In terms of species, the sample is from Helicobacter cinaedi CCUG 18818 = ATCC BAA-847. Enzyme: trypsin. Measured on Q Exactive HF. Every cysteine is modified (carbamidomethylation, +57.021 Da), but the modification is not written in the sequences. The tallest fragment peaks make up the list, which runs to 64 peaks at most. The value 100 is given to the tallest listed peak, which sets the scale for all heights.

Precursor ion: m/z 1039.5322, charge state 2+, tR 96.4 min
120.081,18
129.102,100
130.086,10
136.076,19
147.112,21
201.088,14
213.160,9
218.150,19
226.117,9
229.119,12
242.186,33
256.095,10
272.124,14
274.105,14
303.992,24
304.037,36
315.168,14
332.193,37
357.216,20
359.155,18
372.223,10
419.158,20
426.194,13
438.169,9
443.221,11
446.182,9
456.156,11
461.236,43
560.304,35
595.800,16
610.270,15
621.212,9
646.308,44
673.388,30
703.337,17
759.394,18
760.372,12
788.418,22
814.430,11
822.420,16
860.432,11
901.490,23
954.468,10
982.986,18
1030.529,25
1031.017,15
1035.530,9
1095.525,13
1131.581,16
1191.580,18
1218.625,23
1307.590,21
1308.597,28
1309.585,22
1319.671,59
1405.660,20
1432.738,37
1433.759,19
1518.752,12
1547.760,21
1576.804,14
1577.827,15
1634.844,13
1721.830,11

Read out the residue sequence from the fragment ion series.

Taking the precursor at m/z 1039.5322 with its charge of 2+, we get a neutral mass of 2077.050 Da.

y ladder (C-terminus first), start = water + proton (19.018):
y1 147.112: +128.094 = K
y2 218.150: +71.038 = A
y3 332.193: +114.043 = N
y4 461.236: +129.043 = E
y5 560.304: +99.068 = V
y6 673.388: +113.084 = L/I
y7 788.418: +115.030 = D
y8 901.490: +113.072 = L/I
y9 1030.529: +129.039 = E
y10 1131.581: +101.052 = T
y11 1218.625: +87.044 = S
y12 1319.671: +101.046 = T
y13 1432.738: +113.067 = L/I
y14 1547.760: +115.022 = tentatively D
y16 1721.830: +174.070 = tentatively S + S
MH+ - last y ion: 356.23 = an unresolved gap

b series, reading in from the N-terminus, initial value a proton (1.007):
b2 242.186: +241.179 = maybe K + L/I; order not shown
b3 357.216: +115.030 = D
b ion 646.308: +289.092 = maybe C(+57.02) + E; order not shown
b ion 759.394: +113.086 = L/I
b ion 860.432: +101.038 = T
b ion 1405.660: +545.228 = an unresolved gap
b ion 1518.752: +113.092 = L/I

What the steps support is (241.179 Da)D(174.070 Da)(115.022 Da)LTSTELDLVENAK; they leave the rest open. L = Leu or Ile.

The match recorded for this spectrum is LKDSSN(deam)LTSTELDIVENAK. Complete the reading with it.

- LK: calculated 241.179, observed 241.179
- SS: calculated 174.064, observed 174.070
- N(deam): calculated 115.027, observed 115.022
Peptide mass: 2077.043 Da (calculated).

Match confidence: very strong, 98%
Assignments: {"129.102": "y1-H2O", "1319.671": "y12", "646.308": "b6", "461.236": "y4", "332.193": "y3", "1432.738": "y13", "560.304": "y5", "242.186": "b2", "673.388": "y6", "1030.529": "y9", "1218.625": "y11", "901.490": "y8", "788.418": "y7", "147.112": "y1", "1547.760": "y14", "1405.660": "b13", "357.216": "b3", "218.150": "y2", "982.986": "y18++", "759.394": "b7", "703.337": "b13++", "1131.581": "y10", "1031.017": "p-NH3++", "315.168": "y3-NH3", "1634.844": "y15", "1518.752": "b14", "229.119": "int(N(deam)L)", "1721.830": "y16", "443.221": "y4-H2O", "860.432": "b8", "130.086": "y1-NH3", "213.160": "int(IV)"}